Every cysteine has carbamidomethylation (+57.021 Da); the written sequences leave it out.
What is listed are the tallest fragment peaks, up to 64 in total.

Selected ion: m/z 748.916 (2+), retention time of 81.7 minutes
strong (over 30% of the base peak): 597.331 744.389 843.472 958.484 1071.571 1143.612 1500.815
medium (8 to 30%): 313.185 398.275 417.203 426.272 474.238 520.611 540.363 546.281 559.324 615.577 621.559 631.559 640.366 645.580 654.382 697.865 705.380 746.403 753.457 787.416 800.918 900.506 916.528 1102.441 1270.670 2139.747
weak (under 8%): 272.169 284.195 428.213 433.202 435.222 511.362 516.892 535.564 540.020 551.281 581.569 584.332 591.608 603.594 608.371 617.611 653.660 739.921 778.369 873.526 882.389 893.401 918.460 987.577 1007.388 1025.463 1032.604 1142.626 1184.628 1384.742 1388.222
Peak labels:
272.169: y2
597.331: y5
744.389: y6
843.472: y7
958.484: y8
1071.571: y9
1142.626: y10
1270.670: y12
284.195: b3
426.272: b5
654.382: b7
753.457: b8
900.506: b9
398.275: a5
739.921: precursor-H2O++
313.185: LGAA internal
Ranked matches:
* LLGAAIDVFPVEPR (confidence 0.99)
Formula: C70H113N17O19 | Calculated monoisotopic mass: 1495.8399 Da | Bond coverage: 9 of 13 | Observed mass: 1495.817 Da

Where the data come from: Proteins were digested with trypsin. Instrument of acquisition: timsTOF Pro.